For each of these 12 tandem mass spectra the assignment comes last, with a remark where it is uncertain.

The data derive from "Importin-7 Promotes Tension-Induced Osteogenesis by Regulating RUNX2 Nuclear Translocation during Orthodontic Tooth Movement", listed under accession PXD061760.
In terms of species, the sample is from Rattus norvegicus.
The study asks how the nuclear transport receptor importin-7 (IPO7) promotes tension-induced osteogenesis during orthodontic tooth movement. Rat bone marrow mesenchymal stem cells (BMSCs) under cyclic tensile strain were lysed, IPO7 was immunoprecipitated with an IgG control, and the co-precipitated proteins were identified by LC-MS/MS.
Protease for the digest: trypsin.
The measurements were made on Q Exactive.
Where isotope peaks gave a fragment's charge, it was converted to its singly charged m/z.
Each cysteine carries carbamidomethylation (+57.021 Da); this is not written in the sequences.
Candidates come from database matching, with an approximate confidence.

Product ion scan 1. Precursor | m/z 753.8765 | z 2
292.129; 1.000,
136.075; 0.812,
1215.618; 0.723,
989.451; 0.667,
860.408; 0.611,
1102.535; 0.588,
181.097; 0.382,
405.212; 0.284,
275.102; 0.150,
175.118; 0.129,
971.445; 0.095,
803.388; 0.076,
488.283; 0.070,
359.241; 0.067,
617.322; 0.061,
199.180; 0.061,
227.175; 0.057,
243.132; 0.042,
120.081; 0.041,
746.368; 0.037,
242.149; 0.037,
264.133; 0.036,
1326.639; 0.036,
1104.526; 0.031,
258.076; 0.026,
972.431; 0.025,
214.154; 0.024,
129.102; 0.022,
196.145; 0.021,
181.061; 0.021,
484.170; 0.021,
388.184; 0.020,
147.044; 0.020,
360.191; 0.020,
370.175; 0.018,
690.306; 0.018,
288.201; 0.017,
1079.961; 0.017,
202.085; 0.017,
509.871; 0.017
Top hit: YQLLEGGEEEALR
Reliability: 0.99
PTMs: none
Formula: C65H103N17O24
Monoisotopic mass: 1505.7362 Da
Mass error: +1.5 ppm
Residues the ladder does not order: Y1-Q2
Peak assignments:
136.075 → imm. Y
175.118 → y(1)
199.180 → int LL-CO
214.154 → int QL-CO
227.175 → int LL
242.149 → int QL
243.132 → int LE
264.133 → a(2)
275.102 → b(2)-NH3
288.201 → y(2)
292.129 → b(2)
359.241 → y(3)
388.184 → b(3)-NH3
405.212 → b(3)
488.283 → y(4)
617.322 → y(5)
746.368 → y(6)
803.388 → y(7)
860.408 → y(8)
971.445 → y(9)-H2O
972.431 → y(9)-NH3
989.451 → y(9)
1102.535 → y(10)
1215.618 → y(11)
1326.639 → y(12)-NH3

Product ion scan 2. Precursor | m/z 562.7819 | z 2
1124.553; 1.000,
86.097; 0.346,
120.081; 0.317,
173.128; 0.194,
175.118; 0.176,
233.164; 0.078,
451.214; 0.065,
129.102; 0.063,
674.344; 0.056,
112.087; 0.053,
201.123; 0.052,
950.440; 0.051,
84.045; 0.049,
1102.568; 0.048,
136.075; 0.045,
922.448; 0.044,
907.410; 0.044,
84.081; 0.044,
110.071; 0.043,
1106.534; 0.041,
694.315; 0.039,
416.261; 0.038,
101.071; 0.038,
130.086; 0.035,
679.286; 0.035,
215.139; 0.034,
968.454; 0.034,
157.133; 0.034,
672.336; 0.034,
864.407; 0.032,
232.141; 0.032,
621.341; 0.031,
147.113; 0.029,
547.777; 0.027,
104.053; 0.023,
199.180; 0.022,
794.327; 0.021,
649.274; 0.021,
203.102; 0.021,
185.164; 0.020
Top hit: SILDEELQR and a sodium ion in place of a proton (+21.982 Da), position not fixed by the fragments
Reliability: 0.90
Peak assignments:
84.045 → imm. E-H2O
86.097 → imm. L/I
101.071 → imm. Q
112.087 → imm. R-NH3
173.128 → a(2)
175.118 → y(1)
201.123 → b(2)
416.261 → y(3)
451.214 → b(4)
674.344 → y(5)
794.327 → y(6)-NH3
907.410 → y(7)-NH3
922.448 → a(8)
950.440 → b(8)
1124.553 → parent

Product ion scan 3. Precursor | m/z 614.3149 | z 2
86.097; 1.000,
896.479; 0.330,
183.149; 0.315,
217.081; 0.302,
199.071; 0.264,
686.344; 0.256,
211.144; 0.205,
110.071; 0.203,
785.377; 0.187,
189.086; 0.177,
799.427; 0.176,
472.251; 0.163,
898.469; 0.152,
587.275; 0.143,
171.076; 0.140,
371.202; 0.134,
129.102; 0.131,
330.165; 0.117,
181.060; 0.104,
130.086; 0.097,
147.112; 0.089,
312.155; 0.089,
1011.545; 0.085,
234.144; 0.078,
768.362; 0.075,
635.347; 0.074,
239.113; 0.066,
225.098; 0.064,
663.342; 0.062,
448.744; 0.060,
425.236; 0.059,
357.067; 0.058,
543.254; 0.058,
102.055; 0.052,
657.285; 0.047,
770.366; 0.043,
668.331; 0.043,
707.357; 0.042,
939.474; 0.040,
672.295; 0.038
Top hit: TDLLLEPYNK + a sodium ion in place of a proton (+21.982 Da) (site open)
Reliability: 0.90
Peak assignments:
86.097 → imm. L/I
129.102 → y(1)-H2O
130.086 → y(1)-NH3
147.112 → y(1)
189.086 → a(2)
199.071 → b(2)-H2O
217.081 → b(2)
312.155 → b(3)-H2O
330.165 → b(3)
425.236 → b(4)-H2O
672.295 → y(5)
707.357 → b(6)
785.377 → y(6)
898.469 → y(7)
1011.545 → y(8)

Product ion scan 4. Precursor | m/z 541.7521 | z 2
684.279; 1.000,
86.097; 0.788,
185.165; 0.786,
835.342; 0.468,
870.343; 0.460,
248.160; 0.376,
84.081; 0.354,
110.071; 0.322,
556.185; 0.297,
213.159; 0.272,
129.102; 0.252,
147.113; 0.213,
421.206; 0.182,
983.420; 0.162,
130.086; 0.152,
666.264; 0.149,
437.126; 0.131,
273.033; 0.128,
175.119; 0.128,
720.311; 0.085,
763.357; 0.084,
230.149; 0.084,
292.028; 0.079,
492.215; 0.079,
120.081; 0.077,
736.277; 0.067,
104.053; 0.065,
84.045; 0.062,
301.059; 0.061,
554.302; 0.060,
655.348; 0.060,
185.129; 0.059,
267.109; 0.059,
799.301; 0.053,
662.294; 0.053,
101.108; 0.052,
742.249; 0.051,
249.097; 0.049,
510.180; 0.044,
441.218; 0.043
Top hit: VLADPSDDTK with a sodium ion in place of a proton (+21.982 Da) (unlocalised)
Reliability: 0.90
Peak assignments:
84.081 → imm. K-NH3
86.097 → imm. L/I
101.108 → imm. K
129.102 → y(1)-H2O
130.086 → y(1)-NH3
147.113 → y(1)
185.129 → int LA
185.165 → a(2)
213.159 → b(2)
230.149 → y(2)-H2O
248.160 → y(2)
421.206 → b(4)
437.126 → int D[+21.9819]PSD
492.215 → y(9)++
662.294 → y(6)
720.311 → b(7)
799.301 → y(7)
835.342 → b(8)
870.343 → y(8)
983.420 → y(9)

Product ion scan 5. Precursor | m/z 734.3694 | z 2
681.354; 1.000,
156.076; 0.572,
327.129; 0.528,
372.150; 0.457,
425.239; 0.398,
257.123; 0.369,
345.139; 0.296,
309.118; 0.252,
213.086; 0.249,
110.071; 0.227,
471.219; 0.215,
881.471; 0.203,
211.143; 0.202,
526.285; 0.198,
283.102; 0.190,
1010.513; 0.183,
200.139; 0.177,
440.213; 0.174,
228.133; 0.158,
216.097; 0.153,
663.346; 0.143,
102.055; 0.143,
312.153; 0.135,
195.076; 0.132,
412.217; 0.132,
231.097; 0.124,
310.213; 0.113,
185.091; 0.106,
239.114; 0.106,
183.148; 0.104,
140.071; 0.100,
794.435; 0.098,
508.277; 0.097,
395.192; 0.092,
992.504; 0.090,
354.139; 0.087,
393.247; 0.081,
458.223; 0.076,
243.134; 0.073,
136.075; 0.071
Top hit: ETNLESLPLVDTH
Reliability: 0.99
PTMs: none
Formula: C63H102N16O24
Monoisotopic mass: 1466.7253 Da
Mass error: -0.7 ppm
Residues the ladder does not order: E1-T2, P8-L9
Peak assignments:
102.055 → a(1)
110.071 → imm. H
156.076 → y(1)
183.148 → int LP-CO
200.139 → int NL-CO
211.143 → int LP
213.086 → b(2)-H2O
216.097 → int TN
228.133 → int NL
231.097 → b(2)
239.114 → y(2)-H2O
243.134 → int LE
257.123 → y(2)
310.213 → int PLV
327.129 → b(3)-H2O
345.139 → b(3)
354.139 → y(3)-H2O
372.150 → y(3)
425.239 → int PLVD
440.213 → b(4)-H2O
458.223 → b(4)
471.219 → y(4)
526.285 → int PLVDT
663.346 → y(6)-H2O
681.354 → y(6)
794.435 → y(7)
881.471 → y(8)
992.504 → y(9)-H2O
1010.513 → y(9)

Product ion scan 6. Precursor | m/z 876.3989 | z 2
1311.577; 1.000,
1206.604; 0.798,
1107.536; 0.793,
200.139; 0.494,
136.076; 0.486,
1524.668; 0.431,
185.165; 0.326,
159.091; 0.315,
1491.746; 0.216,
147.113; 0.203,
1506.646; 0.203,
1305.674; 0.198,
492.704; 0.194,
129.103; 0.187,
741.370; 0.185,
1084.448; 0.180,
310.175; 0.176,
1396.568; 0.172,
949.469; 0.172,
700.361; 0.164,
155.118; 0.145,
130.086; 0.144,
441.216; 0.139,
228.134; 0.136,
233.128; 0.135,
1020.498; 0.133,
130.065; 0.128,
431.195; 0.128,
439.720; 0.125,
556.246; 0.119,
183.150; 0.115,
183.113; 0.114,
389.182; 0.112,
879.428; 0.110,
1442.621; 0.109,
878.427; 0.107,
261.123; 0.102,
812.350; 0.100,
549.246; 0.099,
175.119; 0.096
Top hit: NLPIYSEEIVDMYK + a calcium ion in place of two protons (+37.947 Da) (site open)
Reliability: 0.40
Peak assignments:
129.103 → y(1)-H2O
130.086 → y(1)-NH3
136.076 → imm. Y
147.113 → y(1)
200.139 → a(2)
228.134 → b(2)
310.175 → y(2)
441.216 → y(3)
556.246 → y(4)
879.428 → y(7)-H2O
1311.577 → b(11)
1442.621 → b(12)
1506.646 → y(12)-H2O
1524.668 → y(12)

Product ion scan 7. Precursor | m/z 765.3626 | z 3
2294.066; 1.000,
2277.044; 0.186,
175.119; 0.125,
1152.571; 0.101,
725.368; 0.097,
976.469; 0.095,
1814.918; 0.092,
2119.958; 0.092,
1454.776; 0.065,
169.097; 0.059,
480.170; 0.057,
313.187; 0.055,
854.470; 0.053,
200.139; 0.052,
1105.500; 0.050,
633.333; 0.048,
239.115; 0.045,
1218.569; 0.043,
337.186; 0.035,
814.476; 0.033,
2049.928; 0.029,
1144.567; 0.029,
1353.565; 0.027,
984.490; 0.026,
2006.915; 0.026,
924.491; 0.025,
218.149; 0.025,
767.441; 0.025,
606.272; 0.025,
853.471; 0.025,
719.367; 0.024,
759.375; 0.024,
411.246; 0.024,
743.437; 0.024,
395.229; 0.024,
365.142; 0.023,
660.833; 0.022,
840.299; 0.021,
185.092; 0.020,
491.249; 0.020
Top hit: NIDDGTSDRPYSHALVAGIDR, carrying a sodium ion in place of a proton (+21.982 Da) at an undetermined site
Reliability: 0.40
Peak assignments:
175.119 → y(1)
200.139 → a(2)
480.170 → b(4)
743.437 → y(7)
759.375 → parent-H2O+++
814.476 → y(8)
840.299 → b(8)
976.469 → y(18)++
1454.776 → y(13)
1814.918 → y(17)
2049.928 → y(19)-NH3
2119.958 → b(20)
2294.066 → parent

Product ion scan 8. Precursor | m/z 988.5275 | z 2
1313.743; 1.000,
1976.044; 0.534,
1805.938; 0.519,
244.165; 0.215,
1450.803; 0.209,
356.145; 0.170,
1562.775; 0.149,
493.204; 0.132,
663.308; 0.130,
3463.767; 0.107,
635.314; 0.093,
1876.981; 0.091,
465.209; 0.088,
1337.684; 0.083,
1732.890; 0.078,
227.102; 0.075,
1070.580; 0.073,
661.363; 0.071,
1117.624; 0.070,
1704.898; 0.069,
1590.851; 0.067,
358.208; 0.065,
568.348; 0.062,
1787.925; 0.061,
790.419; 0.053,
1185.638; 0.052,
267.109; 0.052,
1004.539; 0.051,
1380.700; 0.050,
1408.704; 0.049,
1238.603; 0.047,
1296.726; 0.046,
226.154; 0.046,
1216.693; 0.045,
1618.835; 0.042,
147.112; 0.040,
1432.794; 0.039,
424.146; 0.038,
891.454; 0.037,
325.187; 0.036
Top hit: VAPEEHPVLLTEAPLNPK with a sodium ion in place of a proton (+21.982 Da); the site is not settled
Reliability: 0.90
Peak assignments:
147.112 → y(1)
226.154 → y(2)-H2O
227.102 → int PE
244.165 → y(2)
267.109 → int EH
325.187 → int PLN
356.145 → int PEE
358.208 → y(3)
493.204 → int PEEH
568.348 → y(5)
635.314 → a(6)
663.308 → b(6)
891.454 → y(8)
1004.539 → y(9)
1117.624 → y(10)
1216.693 → y(11)
1296.726 → y(12)-NH3
1313.743 → y(12)
1337.684 → b(12)
1408.704 → b(13)
1432.794 → y(13)-H2O
1450.803 → y(13)
1590.851 → a(15)
1618.835 → b(15)
1704.898 → a(16)
1732.890 → b(16)
1787.925 → y(16)-H2O
1805.938 → y(16)
1876.981 → y(17)
1976.044 → parent

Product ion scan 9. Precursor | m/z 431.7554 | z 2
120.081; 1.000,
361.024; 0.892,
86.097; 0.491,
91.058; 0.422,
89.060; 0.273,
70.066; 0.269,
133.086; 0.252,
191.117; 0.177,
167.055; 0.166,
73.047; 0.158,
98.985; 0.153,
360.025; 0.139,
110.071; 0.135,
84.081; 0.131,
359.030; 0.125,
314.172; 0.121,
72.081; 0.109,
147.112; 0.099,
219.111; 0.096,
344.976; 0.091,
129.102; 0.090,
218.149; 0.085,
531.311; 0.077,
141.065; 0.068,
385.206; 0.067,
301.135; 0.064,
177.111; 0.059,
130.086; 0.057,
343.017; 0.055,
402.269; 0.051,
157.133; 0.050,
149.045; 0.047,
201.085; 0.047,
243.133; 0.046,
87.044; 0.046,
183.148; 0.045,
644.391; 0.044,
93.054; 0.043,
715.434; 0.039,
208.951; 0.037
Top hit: FAIEALAK
Reliability: 0.45
Not ruled out: FALEALAK (0.45)
These differ only by I and L, which have the same mass.
Peak assignments, taking the likeliest candidate:
84.081 → imm. K-NH3
86.097 → imm. L/I
120.081 → imm. F
129.102 → y(1)-H2O
130.086 → y(1)-NH3
147.112 → y(1)
191.117 → a(2)
218.149 → y(2)
219.111 → b(2)
314.172 → int AIE
385.206 → int AIEA
402.269 → y(4)
531.311 → y(5)
644.391 → y(6)
715.434 → y(7)

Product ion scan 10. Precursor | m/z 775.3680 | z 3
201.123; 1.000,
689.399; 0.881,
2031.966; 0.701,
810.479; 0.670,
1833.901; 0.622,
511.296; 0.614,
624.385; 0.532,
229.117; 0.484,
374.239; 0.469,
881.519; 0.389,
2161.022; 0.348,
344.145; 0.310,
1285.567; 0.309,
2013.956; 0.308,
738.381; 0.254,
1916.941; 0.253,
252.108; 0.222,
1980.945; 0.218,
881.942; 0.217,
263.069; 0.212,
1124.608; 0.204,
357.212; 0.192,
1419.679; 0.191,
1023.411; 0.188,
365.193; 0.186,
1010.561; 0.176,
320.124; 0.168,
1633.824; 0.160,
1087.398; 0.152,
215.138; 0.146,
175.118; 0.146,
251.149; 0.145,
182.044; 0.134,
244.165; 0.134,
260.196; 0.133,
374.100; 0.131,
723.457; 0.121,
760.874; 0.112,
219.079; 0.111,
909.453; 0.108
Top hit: unassigned

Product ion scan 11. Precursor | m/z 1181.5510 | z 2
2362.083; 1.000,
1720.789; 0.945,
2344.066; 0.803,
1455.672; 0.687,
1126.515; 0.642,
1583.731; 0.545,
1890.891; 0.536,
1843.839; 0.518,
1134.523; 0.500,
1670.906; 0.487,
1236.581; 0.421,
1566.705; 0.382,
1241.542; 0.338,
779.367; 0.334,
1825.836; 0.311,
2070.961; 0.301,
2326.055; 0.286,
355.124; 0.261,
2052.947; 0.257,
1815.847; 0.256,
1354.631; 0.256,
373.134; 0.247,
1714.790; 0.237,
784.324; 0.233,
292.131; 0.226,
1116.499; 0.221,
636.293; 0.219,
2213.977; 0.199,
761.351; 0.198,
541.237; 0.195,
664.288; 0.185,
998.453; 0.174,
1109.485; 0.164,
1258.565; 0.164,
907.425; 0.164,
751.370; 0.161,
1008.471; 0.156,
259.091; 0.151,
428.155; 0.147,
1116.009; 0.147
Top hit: EENVGLHQTLDQTLNELNCI with a sodium ion in place of a proton (+21.982 Da); the site is not settled
Reliability: 0.90
Peak assignments:
259.091 → b(2)
292.131 → y(2)
355.124 → b(3)-H2O
373.134 → b(3)
751.370 → a(7)
761.351 → b(7)-H2O
779.367 → b(7)
784.324 → y(6)
907.425 → b(8)
998.453 → y(8)
1008.471 → b(9)
1109.485 → y(9)-NH3
1116.009 → b(19)++
1126.515 → y(9)
1236.581 → b(11)
1241.542 → y(10)
1354.631 → y(11)
1455.672 → y(12)
1566.705 → y(13)-NH3
1583.731 → y(13)
1720.789 → y(14)
1815.847 → y(15)-H2O
1825.836 → b(16)-H2O
1843.839 → b(16)
1890.891 → y(16)
2052.947 → b(18)-H2O
2070.961 → b(18)
2213.977 → b(19)-NH3
2362.083 → parent

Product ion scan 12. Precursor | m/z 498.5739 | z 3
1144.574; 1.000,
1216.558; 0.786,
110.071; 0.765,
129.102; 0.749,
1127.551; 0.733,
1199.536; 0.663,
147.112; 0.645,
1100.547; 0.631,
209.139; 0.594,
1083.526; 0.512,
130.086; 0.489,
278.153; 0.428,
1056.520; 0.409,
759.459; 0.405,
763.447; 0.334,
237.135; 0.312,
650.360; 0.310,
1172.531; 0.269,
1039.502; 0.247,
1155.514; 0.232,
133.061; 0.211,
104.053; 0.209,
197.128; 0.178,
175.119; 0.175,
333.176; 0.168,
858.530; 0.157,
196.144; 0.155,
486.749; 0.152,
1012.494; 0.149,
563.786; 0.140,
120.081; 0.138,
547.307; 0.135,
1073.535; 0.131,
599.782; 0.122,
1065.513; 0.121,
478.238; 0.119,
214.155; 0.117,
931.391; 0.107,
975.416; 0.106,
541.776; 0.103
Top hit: none found